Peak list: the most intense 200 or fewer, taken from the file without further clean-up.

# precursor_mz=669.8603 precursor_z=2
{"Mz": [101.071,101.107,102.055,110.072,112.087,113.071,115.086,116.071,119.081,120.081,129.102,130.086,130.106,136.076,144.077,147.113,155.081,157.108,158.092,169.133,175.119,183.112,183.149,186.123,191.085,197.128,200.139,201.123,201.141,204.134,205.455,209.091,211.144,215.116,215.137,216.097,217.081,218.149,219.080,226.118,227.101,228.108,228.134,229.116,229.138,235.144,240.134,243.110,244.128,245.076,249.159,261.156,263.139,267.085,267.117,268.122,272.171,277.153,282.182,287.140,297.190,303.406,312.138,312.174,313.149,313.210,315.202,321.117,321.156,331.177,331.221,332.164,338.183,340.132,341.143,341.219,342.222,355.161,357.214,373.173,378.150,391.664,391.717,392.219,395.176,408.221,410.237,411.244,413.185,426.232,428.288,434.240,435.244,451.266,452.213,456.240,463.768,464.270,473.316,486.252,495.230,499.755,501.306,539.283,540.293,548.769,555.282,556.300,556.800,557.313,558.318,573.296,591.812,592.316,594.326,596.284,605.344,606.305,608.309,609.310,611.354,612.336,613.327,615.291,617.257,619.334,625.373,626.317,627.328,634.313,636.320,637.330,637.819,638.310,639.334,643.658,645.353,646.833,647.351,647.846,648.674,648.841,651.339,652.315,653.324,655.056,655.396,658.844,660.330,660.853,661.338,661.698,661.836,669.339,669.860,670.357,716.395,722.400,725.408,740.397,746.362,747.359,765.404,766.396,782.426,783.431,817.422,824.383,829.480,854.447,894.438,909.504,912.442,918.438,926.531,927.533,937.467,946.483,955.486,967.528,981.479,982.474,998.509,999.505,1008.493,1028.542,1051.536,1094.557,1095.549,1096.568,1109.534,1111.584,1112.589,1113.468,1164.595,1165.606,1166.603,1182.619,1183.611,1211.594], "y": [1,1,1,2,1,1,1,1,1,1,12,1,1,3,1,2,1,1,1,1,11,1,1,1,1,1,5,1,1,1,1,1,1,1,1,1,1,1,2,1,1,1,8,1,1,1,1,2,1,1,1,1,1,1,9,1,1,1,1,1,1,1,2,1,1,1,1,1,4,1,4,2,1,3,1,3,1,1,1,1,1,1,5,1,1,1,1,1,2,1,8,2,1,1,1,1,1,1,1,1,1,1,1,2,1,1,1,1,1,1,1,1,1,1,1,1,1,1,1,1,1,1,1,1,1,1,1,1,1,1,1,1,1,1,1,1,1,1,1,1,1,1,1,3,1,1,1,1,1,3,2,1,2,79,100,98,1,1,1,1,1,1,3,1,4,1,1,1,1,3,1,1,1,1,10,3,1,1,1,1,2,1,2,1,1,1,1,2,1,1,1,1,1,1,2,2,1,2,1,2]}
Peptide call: (cam)-VALSEPQPERR - 0.85
Mods: carbamidomethylation on the N-terminus | Formula: C56H95N19O19 | Backbone bonds with an ion: 8 of 10 | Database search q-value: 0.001 | Organism: Homo sapiens | Observed mass: 1337.706 Da | Residues whose order the peaks leave open: P6-Q7, P8-E9
Assignments: 101.071 -> immonium Q, 102.055 -> immonium E, 112.087 -> immonium R-NH3, 129.102 -> a1, 130.106 -> a1 isotope, 157.108 -> y1-H2O, 158.092 -> y1-NH3, 175.119 -> y1, 183.112 -> internal LS-H2O, 200.139 -> a2, 201.123 -> internal LS, 201.141 -> a2 isotope, 209.091 -> internal EP-H2O, 217.081 -> internal SE, 226.118 -> internal PQ, 227.101 -> internal EP, 228.134 -> b2, 229.138 -> b2 isotope, 313.210 -> y2-H2O, 331.221 -> y2, 341.219 -> b3, 342.222 -> b3 isotope, 355.161 -> internal EPQ, 391.717 -> y6++, 392.219 -> y6++ isotope, 410.237 -> b4-H2O, 452.213 -> internal EPQP, 456.240 -> y7++, 499.755 -> y8++, 539.283 -> b5-H2O, 556.300 -> y9++, 556.800 -> y9++ isotope, 557.313 -> y4, 558.318 -> y4 isotope, 591.812 -> y10++, 592.316 -> y10++ isotope, 660.853 -> prec-H2O++, 661.338 -> prec-NH3++, 661.836 -> prec-NH3++ isotope, 669.860 -> prec++, 670.357 -> prec++ isotope, 765.404 -> y6-NH3, 782.426 -> y6, 783.431 -> y6 isotope, 894.438 -> y7-NH3, 981.479 -> y8-NH3, 982.474 -> y8-NH3 isotope, 998.509 -> y8, 999.505 -> y8 isotope, 1008.493 -> b9, 1094.557 -> y9-NH3, 1111.584 -> y9, 1112.589 -> y9 isotope, 1164.595 -> b10, 1165.606 -> y10-NH3, 1166.603 -> y10-NH3 isotope, 1182.619 -> y10

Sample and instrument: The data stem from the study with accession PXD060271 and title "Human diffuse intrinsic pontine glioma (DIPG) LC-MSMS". Source species: Homo sapiens. Proteins were subjected to digestion with trypsin. Recorded with HCD fragmentation (instrument: Q Exactive HF).